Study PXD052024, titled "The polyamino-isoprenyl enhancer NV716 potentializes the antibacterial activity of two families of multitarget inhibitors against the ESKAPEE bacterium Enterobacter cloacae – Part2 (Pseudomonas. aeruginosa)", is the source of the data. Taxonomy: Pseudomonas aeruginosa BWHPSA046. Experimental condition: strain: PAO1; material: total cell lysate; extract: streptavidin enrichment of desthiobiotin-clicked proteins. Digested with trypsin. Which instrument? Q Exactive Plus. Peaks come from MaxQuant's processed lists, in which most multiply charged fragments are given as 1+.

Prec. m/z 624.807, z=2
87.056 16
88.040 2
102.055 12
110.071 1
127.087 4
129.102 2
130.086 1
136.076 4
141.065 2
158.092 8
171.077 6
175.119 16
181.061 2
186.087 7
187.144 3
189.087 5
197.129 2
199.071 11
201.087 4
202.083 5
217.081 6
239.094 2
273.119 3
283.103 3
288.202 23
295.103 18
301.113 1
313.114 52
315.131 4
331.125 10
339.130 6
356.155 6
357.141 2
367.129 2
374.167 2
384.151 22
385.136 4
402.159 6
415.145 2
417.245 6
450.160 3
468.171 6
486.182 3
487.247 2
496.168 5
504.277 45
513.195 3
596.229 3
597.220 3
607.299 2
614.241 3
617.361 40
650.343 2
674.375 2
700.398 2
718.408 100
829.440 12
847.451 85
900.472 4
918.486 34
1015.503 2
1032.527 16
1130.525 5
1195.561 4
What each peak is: 175.119 = y1; 288.202 = y2; 417.245 = y3; 504.277 = y4; 617.361 = y5; 718.408 = y6; 847.451 = y7; 918.486 = y8; 1032.527 = y9; 217.081 = b2; 331.125 = b3; 402.159 = b4; 158.092 = y1-NH3; 487.247 = y4-NH3; 700.398 = y6-H2O; 829.440 = y7-H2O; 900.472 = y8-H2O; 1015.503 = y9-NH3; 199.071 = b2-H2O; 313.114 = b3-H2O; 384.151 = b4-H2O; 385.136 = b4-NH3; 513.195 = b5-H2O; 614.241 = b6-H2O; 102.055 = a1; 189.087 = a2; 374.167 = a4; 186.087 = int(NA); 201.087 = int(AE); 202.083 = int(SN); 273.119 = int(SNA); 315.131 = int(NAE); 87.056 = imm N
Rank 1: ESNAETLSEIR
Confidence in the match: 0.99
Calculated monoisotopic mass: 1247.5994 Da
Bond coverage: 9 of 10
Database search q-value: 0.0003
Observed mass: 1247.599 Da
Residues whose order the peaks leave open: E1-S2